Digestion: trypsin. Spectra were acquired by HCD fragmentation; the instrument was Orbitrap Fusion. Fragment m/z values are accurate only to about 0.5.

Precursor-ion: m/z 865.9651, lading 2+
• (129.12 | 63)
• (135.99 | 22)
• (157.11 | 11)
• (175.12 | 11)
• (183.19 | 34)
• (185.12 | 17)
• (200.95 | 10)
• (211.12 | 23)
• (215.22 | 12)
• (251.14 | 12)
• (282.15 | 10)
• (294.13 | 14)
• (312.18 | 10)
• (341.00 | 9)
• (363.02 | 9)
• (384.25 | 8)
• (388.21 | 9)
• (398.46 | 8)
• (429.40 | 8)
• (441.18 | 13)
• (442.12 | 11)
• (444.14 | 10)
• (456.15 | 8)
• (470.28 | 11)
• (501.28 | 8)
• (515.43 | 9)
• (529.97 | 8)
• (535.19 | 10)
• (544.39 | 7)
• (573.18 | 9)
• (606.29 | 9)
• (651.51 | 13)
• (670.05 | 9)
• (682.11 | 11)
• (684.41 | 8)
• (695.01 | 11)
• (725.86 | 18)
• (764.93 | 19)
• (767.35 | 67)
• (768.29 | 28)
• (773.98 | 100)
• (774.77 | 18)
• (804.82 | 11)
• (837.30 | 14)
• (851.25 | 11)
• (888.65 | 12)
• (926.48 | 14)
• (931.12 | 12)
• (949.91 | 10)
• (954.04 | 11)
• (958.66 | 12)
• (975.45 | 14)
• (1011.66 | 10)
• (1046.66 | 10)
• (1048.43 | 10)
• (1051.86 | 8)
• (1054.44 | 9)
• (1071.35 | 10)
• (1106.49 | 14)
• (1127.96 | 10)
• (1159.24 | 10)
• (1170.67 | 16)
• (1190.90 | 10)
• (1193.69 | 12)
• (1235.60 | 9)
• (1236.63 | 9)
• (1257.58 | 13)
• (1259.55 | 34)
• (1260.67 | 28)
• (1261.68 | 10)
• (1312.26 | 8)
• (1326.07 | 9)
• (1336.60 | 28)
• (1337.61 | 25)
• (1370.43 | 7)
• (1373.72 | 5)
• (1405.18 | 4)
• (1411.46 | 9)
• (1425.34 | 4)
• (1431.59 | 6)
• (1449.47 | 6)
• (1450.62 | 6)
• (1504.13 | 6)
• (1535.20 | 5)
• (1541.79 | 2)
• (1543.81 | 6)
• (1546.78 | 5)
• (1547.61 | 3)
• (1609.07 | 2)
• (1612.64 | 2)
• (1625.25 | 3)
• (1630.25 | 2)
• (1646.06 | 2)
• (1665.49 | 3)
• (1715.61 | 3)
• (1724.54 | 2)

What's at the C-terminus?
K (lysine).

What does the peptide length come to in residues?
Residues: 15.

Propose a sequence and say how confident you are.
ALPLTEMSEEEIKIK
Match confidence: 99%

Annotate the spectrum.
y3 = 388.21 | y4 = 501.28 | y7 = 888.65 | y8 = 975.45 | y9 = 1106.49 | y10 = 1235.60 | y11 = 1336.60 | y13 = 1546.78 | y13++ = 773.98 | b2 = 185.12 | b3 = 282.15 | y1-H2O = 129.12 | y12-H2O = 1431.59 | a2 = 157.11 | y10 isotope = 1236.63 | y11 isotope = 1337.61 | y13 isotope = 1547.61

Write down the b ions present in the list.
b2 and b3.